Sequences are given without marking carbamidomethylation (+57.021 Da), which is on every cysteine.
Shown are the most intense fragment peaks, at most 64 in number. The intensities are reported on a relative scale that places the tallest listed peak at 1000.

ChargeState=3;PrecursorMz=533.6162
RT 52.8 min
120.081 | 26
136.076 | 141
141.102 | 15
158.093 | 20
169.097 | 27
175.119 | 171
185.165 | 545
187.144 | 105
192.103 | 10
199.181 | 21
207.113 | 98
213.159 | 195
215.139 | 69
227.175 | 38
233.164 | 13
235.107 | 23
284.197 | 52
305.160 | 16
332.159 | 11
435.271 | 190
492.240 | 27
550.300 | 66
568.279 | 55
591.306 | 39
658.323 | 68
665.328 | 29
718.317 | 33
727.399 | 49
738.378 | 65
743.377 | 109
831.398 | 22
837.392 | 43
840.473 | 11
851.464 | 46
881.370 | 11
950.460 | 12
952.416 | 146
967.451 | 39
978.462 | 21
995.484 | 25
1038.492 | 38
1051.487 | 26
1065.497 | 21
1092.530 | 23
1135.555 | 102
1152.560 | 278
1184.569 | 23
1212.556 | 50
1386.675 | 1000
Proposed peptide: LVAYPAYRDDLFR
Conf.: 0.99
Formula: C75H111N19O20
Monoisotopic mass: 1597.8253 Da
Precursor mass error: +0.9 ppm
Matched intensity: 72%
Bond coverage: 7 of 12
Protein match: Uncharacterized protein (SMACR_09183, A0A8S8ZJQ0)
Organism: Sordaria macrospora
Observed mass: 1597.827 Da
Fragment matches: imm F = 120.081, imm Y = 136.076, int(PA-CO) = 141.102, y(1)-NH3 = 158.093, int(PA) = 169.097, y(1) = 175.119, a(2) = 185.165, int(AY-CO) = 207.113, b(2) = 213.159, int(AY) = 235.107, b(3) = 284.197, y(2)-NH3 = 305.160, int(AYP) = 332.159, y(3) = 435.271, y(4) = 550.300, y(9)-NH3++ = 568.279, y(10)++ = 658.323, y(5) = 665.328, int(PAYRDD) = 718.317, y(12)++ = 743.377, y(7)-NH3 = 967.451, y(8)-NH3 = 1038.492, y(9)-NH3 = 1135.555, y(11) = 1386.675
Likely interfering peptide: TLLFVTTDR/2 at m/z 533.30, with b(2) = 215.139, y(4) = 492.240, y(5) = 591.306, y(6) = 738.378, y(7) = 851.464

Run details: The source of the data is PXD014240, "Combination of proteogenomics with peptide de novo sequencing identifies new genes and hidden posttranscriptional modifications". The specimen is from Sordaria macrospora. Experimental condition: strain: R19027 (wild type); genotype: wild type; genome: PRJNA391581; material: mycelium; time: 7 days; medium: BMM liquid medium; method: trypsin digestion, pH 8. Protease for the digest: trypsin.